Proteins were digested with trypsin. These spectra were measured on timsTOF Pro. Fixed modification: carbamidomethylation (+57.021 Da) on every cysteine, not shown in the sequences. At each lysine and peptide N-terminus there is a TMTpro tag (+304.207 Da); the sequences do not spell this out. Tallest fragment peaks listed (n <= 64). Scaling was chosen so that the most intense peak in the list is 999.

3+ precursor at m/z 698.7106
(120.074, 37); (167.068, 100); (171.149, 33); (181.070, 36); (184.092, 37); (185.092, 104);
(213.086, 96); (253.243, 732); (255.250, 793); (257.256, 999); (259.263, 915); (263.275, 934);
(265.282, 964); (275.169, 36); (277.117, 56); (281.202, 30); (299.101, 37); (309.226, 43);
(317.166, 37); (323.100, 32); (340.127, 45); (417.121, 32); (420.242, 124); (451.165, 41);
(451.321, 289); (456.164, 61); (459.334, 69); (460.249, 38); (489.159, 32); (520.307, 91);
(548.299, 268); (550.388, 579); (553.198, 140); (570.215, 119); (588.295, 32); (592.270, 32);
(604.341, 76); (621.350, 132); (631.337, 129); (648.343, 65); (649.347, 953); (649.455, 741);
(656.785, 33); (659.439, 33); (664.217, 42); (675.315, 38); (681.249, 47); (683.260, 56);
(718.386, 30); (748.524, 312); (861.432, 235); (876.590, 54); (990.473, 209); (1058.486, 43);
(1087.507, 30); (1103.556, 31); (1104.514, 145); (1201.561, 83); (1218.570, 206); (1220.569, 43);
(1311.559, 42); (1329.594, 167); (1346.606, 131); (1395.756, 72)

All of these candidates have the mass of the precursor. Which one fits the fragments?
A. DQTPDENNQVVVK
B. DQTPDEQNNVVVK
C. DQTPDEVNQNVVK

Select A (DQTPDENNQVVVK).

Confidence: 90%
Matched peaks:
ion	m/z
b1	420.242
y1	451.321
a2	520.307
b2	548.299
y2	550.388
internal-PDENN	570.215
a3	621.350
b3-18	631.337
b3	649.347
y3	649.455
y4	748.524
b5	861.432
y5	876.590
b6	990.473
b7	1104.514
b8	1218.570
b9-17	1329.594
b9	1346.606